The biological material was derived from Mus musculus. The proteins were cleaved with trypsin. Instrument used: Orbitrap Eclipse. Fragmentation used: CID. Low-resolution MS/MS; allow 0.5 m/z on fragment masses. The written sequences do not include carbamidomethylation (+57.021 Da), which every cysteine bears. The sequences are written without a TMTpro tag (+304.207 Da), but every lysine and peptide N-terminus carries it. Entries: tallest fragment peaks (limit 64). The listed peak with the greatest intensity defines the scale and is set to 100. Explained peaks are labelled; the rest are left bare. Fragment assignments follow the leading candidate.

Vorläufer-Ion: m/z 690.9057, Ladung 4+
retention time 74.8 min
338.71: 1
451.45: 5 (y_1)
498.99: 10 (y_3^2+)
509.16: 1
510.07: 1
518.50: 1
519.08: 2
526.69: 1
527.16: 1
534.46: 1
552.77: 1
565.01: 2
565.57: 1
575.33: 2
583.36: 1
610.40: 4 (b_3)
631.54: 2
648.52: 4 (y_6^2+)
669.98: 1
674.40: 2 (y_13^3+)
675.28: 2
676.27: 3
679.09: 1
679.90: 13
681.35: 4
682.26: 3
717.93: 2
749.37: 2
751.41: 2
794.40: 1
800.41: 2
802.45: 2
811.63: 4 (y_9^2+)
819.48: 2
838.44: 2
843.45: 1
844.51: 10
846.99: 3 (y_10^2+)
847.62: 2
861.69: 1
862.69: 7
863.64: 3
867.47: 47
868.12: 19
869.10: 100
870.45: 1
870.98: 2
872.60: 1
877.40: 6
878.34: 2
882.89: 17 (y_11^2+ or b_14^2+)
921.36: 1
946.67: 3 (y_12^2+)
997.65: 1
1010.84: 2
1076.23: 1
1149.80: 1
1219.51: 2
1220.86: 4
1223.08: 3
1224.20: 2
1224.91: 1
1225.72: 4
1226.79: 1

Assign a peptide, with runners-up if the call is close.
GFTMQQAAGLRPSDLKK
Certainty: 0.99

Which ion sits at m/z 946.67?
The annotation at m/z 946.67 is y_12^2+, which stands for the last 12 residues (QAAGLRPSDLKK), charge 2+.

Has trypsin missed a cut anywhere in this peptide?
Yes, 1; the enzyme did not cut after K16.

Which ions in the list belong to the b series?
b3.